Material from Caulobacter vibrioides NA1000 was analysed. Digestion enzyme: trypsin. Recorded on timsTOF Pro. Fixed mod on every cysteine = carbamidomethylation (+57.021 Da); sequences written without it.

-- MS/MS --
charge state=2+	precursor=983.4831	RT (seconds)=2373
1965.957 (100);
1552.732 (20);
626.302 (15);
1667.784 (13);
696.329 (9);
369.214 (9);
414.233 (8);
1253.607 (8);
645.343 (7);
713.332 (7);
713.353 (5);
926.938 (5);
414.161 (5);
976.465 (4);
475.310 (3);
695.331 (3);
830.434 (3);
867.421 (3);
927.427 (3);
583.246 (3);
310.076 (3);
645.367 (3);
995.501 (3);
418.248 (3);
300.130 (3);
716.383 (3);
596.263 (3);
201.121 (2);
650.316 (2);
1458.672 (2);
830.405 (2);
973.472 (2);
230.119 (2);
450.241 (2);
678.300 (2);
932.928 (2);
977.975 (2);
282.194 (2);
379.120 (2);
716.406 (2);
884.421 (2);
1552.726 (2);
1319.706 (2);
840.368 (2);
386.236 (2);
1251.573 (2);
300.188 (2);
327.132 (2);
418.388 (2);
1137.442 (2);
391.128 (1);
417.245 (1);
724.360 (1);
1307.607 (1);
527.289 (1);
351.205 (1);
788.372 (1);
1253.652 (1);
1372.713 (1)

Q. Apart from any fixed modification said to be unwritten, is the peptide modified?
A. None to report.

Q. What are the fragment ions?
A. y3 417.245 | y5 645.367 | y6 716.383 | y7 830.434 | y10 1253.607 | y13 1552.726 | y16++ 926.938 | b2 201.121 | b3 300.188 | b4 414.233 | b6 626.302 | b7 713.353 | b9 973.472 | y8-NH3 976.465 | b7-H2O 695.331 | b7-NH3 696.329 | a4 386.236 | parent 1965.957 | int. NPDS 414.161

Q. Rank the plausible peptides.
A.
#1 LSVNPDSPYYNADLLER | 0.99

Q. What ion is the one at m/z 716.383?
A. The peak at m/z 716.383 is the ion y6, which here means the last 6 residues (ADLLER), charge 1+.

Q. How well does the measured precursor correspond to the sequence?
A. Calculated m/z 983.4813 implies an error of +1.9 ppm.

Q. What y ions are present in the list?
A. y3, y5, y6, y7, y10, y13 and y16.